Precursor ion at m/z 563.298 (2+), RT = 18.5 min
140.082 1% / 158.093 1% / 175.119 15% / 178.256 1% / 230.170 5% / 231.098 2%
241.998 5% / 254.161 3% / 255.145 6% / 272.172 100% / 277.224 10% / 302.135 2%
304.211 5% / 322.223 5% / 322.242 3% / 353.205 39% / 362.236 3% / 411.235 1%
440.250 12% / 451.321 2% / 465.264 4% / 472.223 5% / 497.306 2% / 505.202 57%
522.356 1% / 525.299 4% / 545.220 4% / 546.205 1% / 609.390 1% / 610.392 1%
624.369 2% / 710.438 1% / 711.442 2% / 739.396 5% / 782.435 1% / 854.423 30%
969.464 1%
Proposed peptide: (tmtpro)-GYVDDPR, secure
Modifications: a TMTpro tag on the N-terminus
Molecular formula: C43[13C]7H77N11[15N]2O16
Calculated mass: 1124.5787 Da
Cleavages seen: 6 of 6
Residues whose order the peaks leave open: none
Annotated peaks: 158.09 is y1-NH3, 175.12 is y1, 254.16 is y2-H2O, 255.15 is y2-NH3, 272.17 is y2, 362.24 is b1, 497.31 is a2, 525.30 is b2, 624.37 is b3, 739.40 is b4, 854.42 is b5

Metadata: Sample from Mus musculus. Recorded for this sample: material: heart. Digestion was done with trypsin. MS instrument: Orbitrap Fusion Lumos | fragmentation: HCD.